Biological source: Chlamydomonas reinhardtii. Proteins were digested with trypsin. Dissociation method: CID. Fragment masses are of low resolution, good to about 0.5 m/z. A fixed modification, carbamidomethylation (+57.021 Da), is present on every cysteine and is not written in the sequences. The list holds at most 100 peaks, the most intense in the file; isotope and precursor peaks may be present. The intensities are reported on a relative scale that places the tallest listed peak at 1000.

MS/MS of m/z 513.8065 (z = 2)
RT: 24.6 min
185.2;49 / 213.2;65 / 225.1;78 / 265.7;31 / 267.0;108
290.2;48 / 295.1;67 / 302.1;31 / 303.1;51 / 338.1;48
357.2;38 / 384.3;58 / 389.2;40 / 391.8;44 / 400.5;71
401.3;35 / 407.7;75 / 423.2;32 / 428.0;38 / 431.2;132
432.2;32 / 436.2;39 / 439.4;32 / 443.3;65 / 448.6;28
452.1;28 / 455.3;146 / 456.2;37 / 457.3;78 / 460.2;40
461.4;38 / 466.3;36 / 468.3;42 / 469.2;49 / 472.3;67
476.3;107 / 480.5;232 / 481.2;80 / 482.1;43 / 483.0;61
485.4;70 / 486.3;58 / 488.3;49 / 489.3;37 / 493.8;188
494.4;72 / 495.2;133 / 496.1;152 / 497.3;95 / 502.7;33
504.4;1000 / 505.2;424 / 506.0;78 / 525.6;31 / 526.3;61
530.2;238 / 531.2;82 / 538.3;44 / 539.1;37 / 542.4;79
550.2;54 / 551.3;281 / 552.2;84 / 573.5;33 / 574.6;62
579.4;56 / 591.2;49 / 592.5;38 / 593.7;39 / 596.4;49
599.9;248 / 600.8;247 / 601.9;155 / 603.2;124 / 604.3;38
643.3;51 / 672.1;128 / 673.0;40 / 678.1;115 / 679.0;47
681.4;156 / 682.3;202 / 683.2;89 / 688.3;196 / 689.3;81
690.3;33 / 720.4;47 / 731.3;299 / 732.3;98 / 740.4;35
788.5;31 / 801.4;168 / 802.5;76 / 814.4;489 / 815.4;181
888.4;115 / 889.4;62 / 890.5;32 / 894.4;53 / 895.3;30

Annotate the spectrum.
185.2 a2; 213.2 b2; 303.1 y2; 384.3 b4; 431.2 y3; 432.2 y3 M+1; 504.4 precursor-H2O++; 530.2 y4; 531.2 y4 M+1; 579.4 b6-NH3; 596.4 b6; 643.3 y5; 814.4 y7; 815.4 y7 M+1

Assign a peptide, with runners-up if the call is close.
IVGNLVQQR [99%]

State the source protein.
Cilia- and flagella-associated protein 53 (CFAP53, A8IRJ7), residues 49 to 57.

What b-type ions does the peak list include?
b2, b4 and b6.